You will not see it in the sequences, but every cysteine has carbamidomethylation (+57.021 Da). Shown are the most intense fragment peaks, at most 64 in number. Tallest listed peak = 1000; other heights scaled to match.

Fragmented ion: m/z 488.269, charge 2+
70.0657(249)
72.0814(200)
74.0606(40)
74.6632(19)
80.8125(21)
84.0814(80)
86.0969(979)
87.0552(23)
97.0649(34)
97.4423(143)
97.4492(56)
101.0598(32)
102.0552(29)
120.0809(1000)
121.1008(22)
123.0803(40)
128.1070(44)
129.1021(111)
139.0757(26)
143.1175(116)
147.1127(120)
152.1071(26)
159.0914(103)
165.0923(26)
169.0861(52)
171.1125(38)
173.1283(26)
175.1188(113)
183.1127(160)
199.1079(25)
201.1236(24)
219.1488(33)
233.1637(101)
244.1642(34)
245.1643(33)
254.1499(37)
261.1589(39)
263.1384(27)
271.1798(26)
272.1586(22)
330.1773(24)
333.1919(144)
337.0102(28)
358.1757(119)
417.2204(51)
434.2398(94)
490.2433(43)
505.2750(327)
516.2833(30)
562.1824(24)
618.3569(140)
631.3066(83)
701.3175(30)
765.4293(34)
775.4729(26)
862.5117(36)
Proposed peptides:
1) (pyro)-QVFLATWK [firm]
Mods: cyclisation to pyroglutamate on the N-terminus | Chemical formula: C49H70N10O11 | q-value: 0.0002 | Organism: Mus musculus | Measured neutral mass: 974.523 Da
Matched peaks: imm(V) 72.08, imm(T) 74.06, imm(K-NH3) 84.08, imm(L/I) 86.10, imm(F) 120.08, y1-H2O 129.10, y1 147.11, imm(W) 159.09, a2 183.11, internal-FL-CO 233.16, internal-FL 261.16, a3 330.18, y2 333.19, b3 358.18, y3 434.24, y4 505.28, y5 618.36, y6 765.43

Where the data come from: The sample was sourced from Mus musculus. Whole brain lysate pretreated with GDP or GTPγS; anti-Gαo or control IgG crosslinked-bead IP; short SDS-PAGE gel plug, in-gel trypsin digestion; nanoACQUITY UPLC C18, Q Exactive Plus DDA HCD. Conditions of this sample: material: whole brain lysate immunoprecipitate; treatment: anti-Gαo IP, GDP; dose: 100 µM nucleotide; extract: gel plug in-gel tryptic digest. The proteins had been digested by trypsin. Instrument used: Q Exactive Plus. Fragmentation used: HCD.